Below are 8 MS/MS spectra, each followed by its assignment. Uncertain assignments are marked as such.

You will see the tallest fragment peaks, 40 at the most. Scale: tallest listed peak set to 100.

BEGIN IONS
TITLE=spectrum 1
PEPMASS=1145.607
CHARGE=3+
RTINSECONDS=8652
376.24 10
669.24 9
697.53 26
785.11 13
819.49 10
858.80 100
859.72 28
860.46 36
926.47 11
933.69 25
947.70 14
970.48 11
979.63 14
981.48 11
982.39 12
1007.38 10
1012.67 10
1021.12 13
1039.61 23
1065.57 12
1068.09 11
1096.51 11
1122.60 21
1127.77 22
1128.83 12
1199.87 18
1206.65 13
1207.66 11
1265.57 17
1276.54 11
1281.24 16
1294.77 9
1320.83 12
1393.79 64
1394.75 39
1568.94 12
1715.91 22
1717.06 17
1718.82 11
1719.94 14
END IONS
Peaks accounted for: y1 = 376.24; y6 = 981.48; y10 = 1393.79; y10++ = 697.53; y13 = 1718.82; y14++ = 933.69; b6 = 926.47; b7 = 1039.61; b8 = 1199.87; b11 = 1568.94; b11++ = 785.11; b12 = 1715.91; b12++ = 858.80; b15++ = 1021.12; b9-H2O = 1294.77; y10 isotope = 1394.75; b12 isotope = 1717.06; y13 isotope = 1719.94
Candidates:
1. (+229.16)-DVQLLQLC(+57.02)LQQFPDIPESVTC(+57.02)AC(+57.02)LK(+229.16) picked at isotope +1 (90%)

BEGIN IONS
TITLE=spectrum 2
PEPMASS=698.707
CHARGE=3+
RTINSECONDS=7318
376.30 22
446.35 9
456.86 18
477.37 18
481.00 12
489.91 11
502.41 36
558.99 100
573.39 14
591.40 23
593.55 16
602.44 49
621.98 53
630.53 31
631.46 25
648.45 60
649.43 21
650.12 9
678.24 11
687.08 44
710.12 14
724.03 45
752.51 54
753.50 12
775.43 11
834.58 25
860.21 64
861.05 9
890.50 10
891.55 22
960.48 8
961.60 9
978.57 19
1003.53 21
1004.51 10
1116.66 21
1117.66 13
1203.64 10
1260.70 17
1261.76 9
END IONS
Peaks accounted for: y1 = 376.30; y2 = 477.37; y3 = 591.40; y4 = 648.45; y5 = 834.58; y6 = 891.55; y6++ = 446.35; y7 = 978.57; y7++ = 489.91; b7 = 890.50; b8 = 1003.53; b8++ = 502.41; b9 = 1116.66; b9++ = 558.99; b10 = 1203.64; b10++ = 602.44; b11 = 1260.70; b12++ = 724.03; b13++ = 752.51; b15++ = 860.21; y7-H2O = 960.48; y7-NH3 = 961.60; b10-H2O++ = 593.55; b11-H2O++ = 621.98; y3-H2O or a5 = 573.39; y4 isotope = 649.43; b8 isotope = 1004.51; b9 isotope = 1117.66; b11 isotope = 1261.76
Candidates:
1. (+229.16)-AAAGTEC(+57.02)LISGWGNTK(+229.16) (99%)

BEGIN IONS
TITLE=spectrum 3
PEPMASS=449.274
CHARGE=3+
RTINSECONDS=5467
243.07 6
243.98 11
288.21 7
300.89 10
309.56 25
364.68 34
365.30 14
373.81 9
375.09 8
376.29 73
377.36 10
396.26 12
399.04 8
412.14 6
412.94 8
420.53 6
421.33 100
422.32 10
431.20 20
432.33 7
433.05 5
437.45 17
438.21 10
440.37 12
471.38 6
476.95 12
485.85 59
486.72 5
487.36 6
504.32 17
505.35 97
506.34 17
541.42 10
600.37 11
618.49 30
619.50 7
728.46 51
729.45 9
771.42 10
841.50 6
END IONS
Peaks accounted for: none made
Candidates: no reliable match

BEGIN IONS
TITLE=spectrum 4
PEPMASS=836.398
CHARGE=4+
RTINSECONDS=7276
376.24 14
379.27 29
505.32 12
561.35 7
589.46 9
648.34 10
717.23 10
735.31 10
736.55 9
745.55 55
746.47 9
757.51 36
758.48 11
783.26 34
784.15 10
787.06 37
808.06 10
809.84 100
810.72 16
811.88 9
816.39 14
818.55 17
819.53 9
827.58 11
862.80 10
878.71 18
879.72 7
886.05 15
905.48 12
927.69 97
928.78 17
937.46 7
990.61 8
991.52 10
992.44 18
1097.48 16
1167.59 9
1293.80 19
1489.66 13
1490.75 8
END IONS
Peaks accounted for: y1 = 376.24; y3 = 589.46; y5 = 757.51; y5++ = 379.27; y12++ = 787.06; y15++ = 927.69; y16++ = 991.52; b3 = 561.35; b4 = 648.34; b6 = 905.48; b7 = 992.44; b12 = 1489.66; b15++ = 886.05; b22++ = 1293.80; b12++ or b5 = 745.55; y15-H3PO4++ or y14++ = 878.71; y5 isotope = 758.48; b12 isotope = 1490.75
Candidates:
1. (+229.16)-MAESPC(+57.02)SPSGQQPPSPPS(+79.97)PDELPANVK(+229.16) (75%)
2. (+229.16)-MAESPC(+57.02)SPSGQQPPS(+79.97)PPSPDELPANVK(+229.16) (5%)
These differ only in where the modification sits.

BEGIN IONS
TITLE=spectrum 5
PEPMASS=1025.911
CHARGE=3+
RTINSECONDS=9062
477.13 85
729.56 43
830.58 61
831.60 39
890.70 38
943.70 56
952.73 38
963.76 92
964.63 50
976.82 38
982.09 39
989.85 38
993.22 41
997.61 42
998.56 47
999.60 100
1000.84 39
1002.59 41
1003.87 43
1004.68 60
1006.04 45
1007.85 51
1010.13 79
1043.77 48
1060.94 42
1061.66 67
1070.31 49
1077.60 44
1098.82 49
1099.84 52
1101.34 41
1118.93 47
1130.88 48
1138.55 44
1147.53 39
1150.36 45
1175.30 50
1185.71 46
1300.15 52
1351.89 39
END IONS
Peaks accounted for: y4 = 729.56; y5 = 830.58; y6 = 943.70; y8 = 1185.71; b7 = 1002.59; b8 = 1130.88; b15++ = 1010.13; b20++ = 1300.15; y5 isotope = 831.60
Candidates:
1. (+229.16)-TAFLLNIQLFEELQELLTHDTK(+229.16) picked at isotope +1 (80%)

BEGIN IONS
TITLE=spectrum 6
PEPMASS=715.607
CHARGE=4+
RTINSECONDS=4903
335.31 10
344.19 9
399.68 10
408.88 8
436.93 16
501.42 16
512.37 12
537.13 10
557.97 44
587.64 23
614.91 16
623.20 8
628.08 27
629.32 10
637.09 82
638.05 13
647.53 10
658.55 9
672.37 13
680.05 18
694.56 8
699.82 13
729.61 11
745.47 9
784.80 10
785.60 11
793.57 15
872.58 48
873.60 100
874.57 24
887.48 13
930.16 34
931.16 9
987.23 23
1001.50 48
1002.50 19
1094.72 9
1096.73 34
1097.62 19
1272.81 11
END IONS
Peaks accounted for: y9++ = 680.05; y10++ = 729.61; y11++ = 793.57; y12++ = 873.60; y14++ = 987.23; y14+++ = 658.55; y17++ = 1094.72; b1 = 344.19; b3 = 512.37; b4 = 672.37; b6++ = 408.88; b7 = 887.48; b9++ = 557.97; y8++ or b8++ = 501.42; y13++ or b13++ = 930.16; y8 or b8 = 1001.50
Candidates:
1. (+229.16)-NPAC(+57.02)SGANIC(+57.02)QVK(+229.16)PN(+0.98)DQHFSR (50%)
2. (+229.16)-NPAC(+57.02)SGANIC(+57.02)QVK(+229.16)PNDQ(+0.98)HFSR (30%)
These differ only in where the modification sits.

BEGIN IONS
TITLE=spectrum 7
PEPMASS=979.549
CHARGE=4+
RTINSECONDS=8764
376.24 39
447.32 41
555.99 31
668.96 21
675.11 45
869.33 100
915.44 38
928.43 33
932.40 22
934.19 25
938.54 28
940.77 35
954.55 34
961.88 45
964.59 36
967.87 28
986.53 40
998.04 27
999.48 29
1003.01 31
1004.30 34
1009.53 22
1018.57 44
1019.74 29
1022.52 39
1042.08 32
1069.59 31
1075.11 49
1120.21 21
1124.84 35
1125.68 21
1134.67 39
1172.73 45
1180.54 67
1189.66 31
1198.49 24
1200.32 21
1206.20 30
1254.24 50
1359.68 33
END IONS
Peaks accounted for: y1 = 376.24; y2 = 447.32; y7 = 1069.59; y14++ = 940.77; y17++ = 1134.67; b6++ = 555.99; b14++ = 961.88; b15++ = 1018.57; b16++ = 1075.11; b21++ = 1359.68; b15-NH3++ or b15-H2O++ = 1009.53; b18++ or b7-H2O = 1189.66
Candidates:
1. (+229.16)-K(+229.16)TVPPEPGAPVDFQLLTQQVIQC(+57.02)AYDIAK(+229.16) picked at isotope +1 (60%)
2. (+229.16)-K(+229.16)TVPPEPGAPVDFQ(+0.98)LLTQQVIQC(+57.02)AYDIAK(+229.16) (25%)
Deamidation and a 13C precursor both add about 1 Da.

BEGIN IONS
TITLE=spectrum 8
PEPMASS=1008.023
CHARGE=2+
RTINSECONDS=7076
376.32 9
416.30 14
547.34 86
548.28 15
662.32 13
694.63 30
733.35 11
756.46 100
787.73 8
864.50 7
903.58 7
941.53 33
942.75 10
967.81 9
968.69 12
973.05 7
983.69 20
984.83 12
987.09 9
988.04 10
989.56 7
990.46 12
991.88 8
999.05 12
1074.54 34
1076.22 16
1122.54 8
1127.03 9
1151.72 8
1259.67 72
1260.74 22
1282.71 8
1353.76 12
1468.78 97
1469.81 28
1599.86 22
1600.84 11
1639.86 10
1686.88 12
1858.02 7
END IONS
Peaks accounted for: y5 = 547.34; y6 = 662.32; y7 = 733.35; y8 = 864.50; y10 = 1074.54; y12 = 1259.67; y15 = 1599.86; y16 = 1686.88; b2 = 416.30; b5 = 756.46; b7 = 941.53; b9 = 1151.72; b10 = 1282.71; b11 = 1353.76; b12 = 1468.78; parent-H2O++ = 999.05; y5 isotope = 548.28; y12 isotope = 1260.74; b12 isotope = 1469.81; y15 isotope = 1600.84
Candidates:
1. (+229.16)-VSPQDANPLMAN(+0.98)GTLTR (99%)

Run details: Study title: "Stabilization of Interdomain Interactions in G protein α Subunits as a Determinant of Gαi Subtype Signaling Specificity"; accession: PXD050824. Organism: Homo sapiens. Protease for the digest: trypsin. The peptide ions were fragmented by CID; the mass spectrometer was Orbitrap Fusion. Expect fragment mass errors of up to 0.5 m/z.